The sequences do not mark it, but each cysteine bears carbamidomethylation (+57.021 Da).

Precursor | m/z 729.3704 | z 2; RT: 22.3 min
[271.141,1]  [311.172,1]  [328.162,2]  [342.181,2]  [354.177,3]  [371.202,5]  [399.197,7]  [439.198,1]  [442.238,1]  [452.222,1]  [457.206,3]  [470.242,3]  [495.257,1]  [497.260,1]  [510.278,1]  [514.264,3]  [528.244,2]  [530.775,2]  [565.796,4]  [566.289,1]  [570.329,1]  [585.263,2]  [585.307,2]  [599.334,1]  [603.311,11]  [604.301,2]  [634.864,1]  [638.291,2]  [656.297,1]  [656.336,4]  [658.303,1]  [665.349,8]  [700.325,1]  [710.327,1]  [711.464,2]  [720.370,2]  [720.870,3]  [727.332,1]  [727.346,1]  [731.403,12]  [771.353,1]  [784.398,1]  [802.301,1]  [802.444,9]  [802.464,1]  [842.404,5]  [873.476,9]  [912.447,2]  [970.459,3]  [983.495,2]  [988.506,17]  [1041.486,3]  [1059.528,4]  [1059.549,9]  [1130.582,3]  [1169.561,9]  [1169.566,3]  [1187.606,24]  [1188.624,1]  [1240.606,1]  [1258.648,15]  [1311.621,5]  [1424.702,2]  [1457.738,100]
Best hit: GAAAGAADAAKGAADAAK (confidence 99%)
Mods: none; Chemical formula: C59H100N20O23; Error: -0.5 ppm; Share of listed intensity explained: 82%; Backbone bonds with an ion: 15 of 17; Protein: Entericidin EcnAB (D1631_01545, A0A3M7TBW9); Precursor neutral mass: 1456.726 Da
Identified fragments:
603.311 → y7
731.403 → y8
802.444 → y9
873.476 → y10
988.506 → y11
1059.549 → y12
1130.582 → y13
565.796 → y13²⁺
1187.606 → y14
1258.648 → y15
665.349 → y16²⁺
271.141 → b4
328.162 → b5
399.197 → b6
470.242 → b7
585.263 → b8
656.297 → b9
727.332 → b10
912.447 → b12
983.495 → b13
1169.561 → b15
1240.606 → b16
1311.621 → b17
585.307 → y7-H2O
656.336 → y16-H2O²⁺
452.222 → b7-H2O
638.291 → b9-H2O
371.202 → a6
720.370 → precursor-H2O²⁺
720.870 → precursor-NH3²⁺
1457.738 → precursor

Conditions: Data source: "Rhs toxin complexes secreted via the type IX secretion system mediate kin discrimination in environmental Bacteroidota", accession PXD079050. The biological source of the sample is Chryseobacterium nematophagum. Recorded for this sample: material: culture supernatant (secreted proteins); time: overnight culture; extract: TCA precipitation. Digest: trypsin. Measured on timsTOF HT.